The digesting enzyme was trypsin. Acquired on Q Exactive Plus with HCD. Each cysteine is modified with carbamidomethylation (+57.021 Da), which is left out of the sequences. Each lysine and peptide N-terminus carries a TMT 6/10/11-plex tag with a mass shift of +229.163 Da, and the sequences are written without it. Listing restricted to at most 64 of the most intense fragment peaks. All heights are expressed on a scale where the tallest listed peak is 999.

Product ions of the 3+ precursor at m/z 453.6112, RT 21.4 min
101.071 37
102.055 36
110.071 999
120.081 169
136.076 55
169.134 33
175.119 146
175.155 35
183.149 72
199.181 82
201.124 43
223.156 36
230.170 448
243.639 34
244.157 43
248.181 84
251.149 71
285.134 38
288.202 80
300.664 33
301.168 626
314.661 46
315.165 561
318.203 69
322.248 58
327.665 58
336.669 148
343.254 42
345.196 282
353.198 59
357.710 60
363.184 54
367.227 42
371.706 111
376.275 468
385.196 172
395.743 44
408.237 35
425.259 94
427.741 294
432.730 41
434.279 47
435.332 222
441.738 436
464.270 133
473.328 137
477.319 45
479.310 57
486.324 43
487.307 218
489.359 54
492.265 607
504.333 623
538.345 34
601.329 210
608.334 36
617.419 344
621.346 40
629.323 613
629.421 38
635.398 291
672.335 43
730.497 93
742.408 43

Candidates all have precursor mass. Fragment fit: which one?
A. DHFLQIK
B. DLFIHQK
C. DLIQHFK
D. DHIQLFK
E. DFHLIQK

Result: E, DFHLIQK.

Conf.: confident
Ion assignments: 110.071 (imm H), 504.333 (y(2)), 629.323 (b(3)), 492.265 (b(2)), 315.165 (b(3)^2), 376.275 (y(1)), 230.170 (cleaved tag), 617.419 (y(3)), 345.196 (b(1)), 487.307 (y(2)-NH3), 601.329 (a(3)), 120.081 (imm F), 464.270 (a(2)), 371.706 (b(4)^2), 730.497 (y(4)), 251.149 (int HL), 434.279 (y(5)^2), 244.157 (y(2)-NH3^2), 742.408 (b(4)), 486.324 (y(2)-H2O), 285.134 (int FH), 101.071 (imm Q), 223.156 (int HL-CO)